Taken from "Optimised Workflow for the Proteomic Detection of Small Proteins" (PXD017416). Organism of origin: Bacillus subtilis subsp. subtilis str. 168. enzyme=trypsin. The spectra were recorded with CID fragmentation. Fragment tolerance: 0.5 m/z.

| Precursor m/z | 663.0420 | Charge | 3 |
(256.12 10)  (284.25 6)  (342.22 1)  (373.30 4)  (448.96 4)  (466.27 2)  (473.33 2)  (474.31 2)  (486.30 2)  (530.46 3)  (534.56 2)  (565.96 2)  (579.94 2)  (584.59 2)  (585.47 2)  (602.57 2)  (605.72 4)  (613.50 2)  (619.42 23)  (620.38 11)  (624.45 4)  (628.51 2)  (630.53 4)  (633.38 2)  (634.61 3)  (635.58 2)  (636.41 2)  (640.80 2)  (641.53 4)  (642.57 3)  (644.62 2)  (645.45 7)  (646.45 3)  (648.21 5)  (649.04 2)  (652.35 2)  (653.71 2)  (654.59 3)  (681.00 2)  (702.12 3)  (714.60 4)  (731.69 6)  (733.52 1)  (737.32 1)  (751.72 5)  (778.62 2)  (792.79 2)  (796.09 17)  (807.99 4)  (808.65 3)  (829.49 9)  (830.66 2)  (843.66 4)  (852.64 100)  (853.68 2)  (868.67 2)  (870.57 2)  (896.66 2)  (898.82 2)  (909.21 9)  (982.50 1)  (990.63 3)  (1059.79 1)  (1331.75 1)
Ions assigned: 373.30 -> y3, 486.30 -> y4, 585.47 -> y5, 714.60 -> y6, 829.49 -> y7, 624.45 -> y10++, 681.00 -> y11++, 731.69 -> y12++, 796.09 -> y13++, 852.64 -> y14++, 909.21 -> y15++, 284.25 -> b2, 896.66 -> b7, 530.46 -> b8++, 579.94 -> b9++, 702.12 -> b11++, 751.72 -> b12++, 807.99 -> b13++, 843.66 -> y14-H2O++, 256.12 -> a2, 830.66 -> y7 13C
Peptide matches:
1. (cam)-LILETIRYVDEVIPEK	likely
Measured neutral mass: 1986.104 Da